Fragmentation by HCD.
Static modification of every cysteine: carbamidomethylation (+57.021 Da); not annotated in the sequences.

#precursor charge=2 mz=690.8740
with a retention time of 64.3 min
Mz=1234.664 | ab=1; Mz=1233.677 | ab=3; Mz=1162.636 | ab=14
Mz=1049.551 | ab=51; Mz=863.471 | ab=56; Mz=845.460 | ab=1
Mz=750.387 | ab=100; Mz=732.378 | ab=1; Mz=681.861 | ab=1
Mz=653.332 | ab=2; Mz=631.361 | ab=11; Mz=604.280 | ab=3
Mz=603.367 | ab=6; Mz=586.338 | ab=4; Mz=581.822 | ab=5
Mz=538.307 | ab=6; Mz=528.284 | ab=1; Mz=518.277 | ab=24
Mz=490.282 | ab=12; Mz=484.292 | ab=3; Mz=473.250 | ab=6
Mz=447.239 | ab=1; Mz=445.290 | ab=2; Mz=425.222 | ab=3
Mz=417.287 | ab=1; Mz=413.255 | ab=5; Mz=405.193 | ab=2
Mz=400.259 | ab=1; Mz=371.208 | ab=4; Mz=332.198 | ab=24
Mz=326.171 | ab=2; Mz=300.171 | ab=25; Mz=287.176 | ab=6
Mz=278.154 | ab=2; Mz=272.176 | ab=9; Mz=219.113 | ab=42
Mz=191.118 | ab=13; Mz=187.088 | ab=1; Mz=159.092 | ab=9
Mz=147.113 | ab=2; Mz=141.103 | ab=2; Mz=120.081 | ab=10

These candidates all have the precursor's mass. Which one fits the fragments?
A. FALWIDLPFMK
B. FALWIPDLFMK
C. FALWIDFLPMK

B

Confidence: secure
Ion assignments: 120.081 is immonium F, 147.113 is y1, 159.092 is immonium W, 191.118 is a2, 219.113 is b2, 272.176 is int(LW-CO), 278.154 is y2, 300.171 is int(LW), 326.171 is int(IPD), 332.198 is b3, 371.208 is int(ALW), 413.255 is int(LWI), 425.222 is y3, 484.292 is int(ALWI), 490.282 is a4, 518.277 is b4, 538.307 is y4, 581.822 is y9++, 603.367 is a5, 604.280 is int(PDLFM), 631.361 is b5, 653.332 is y5, 732.378 is y6-H2O, 750.387 is y6, 845.460 is y7-H2O, 863.471 is y7, 1049.551 is y8, 1162.636 is y9, 1233.677 is y10